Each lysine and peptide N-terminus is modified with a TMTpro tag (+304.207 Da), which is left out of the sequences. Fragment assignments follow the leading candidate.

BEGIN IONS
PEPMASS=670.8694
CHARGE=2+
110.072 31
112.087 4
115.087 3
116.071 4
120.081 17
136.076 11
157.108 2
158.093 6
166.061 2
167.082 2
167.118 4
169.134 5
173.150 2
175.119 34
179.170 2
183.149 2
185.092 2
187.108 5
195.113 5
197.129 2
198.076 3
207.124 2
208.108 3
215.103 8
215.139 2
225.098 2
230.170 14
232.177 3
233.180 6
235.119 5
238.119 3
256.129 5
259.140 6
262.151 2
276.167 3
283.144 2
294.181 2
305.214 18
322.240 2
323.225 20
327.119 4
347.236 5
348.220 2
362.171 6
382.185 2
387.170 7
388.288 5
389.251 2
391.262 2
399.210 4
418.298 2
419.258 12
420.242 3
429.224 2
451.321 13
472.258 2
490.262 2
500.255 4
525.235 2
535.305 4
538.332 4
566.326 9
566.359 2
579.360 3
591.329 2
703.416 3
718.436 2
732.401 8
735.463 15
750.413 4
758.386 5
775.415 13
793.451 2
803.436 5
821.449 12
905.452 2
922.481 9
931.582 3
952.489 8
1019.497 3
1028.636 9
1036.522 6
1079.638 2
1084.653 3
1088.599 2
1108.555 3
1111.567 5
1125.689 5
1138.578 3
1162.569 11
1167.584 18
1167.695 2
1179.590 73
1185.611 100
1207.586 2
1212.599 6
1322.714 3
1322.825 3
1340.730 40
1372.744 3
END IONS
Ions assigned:
y1	175.119
y2	276.167
y3	389.251
y5	591.329
y7	775.415
y8	922.481
b1	419.258
b2	566.326
b4	750.413
b5	821.449
b6	952.489
y1-H2O	157.108
y1-NH3	158.093
y2-NH3	259.140
y7-NH3	758.386
y8-NH3	905.452
b4-H2O	732.401
b5-H2O	803.436
a1	391.262
a2	538.332
a5	793.451
parent	1340.730
internal PSA-H2O	238.119
internal PSA	256.129
internal PSAM	387.170
internal PSAMI	500.255
Imm-R-NH3	112.087
Imm-F	120.081
cleaved tag	305.214
What it could be:
1. NFPSAMITR (confidence 0.99)
Elemental formula: C53[13C]7H98N14[15N]2O16S; Theoretical neutral mass: 1339.7243 Da; Cleavages seen: 7 of 8; Source protein: Succinate-semialdehyde dehydrogenase, mitochondrial (ALDH5A1, P51649); Specificity: one end was not made by the enzyme; Stretches of unproven order: P3-S4

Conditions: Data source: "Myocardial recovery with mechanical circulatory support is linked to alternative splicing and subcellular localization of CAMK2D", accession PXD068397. The sample material stems from Homo sapiens. Heart tissue reduced/alkylated (TCEP, chloroacetamide), SP3 Lys-C/trypsin digestion, TiO2 then Fe-NTA phosphopeptide enrichment, TMTpro labelling, high-pH reversed-phase fractionation into 12 fractions, nanoLC C18 on Q Exactive HF-X, DDA top15 HCD. The protease here was trypsin. Instrument of acquisition: Q Exactive HF-X. Fragment peaks have been charge-reduced to 1+ wherever their charge could be determined.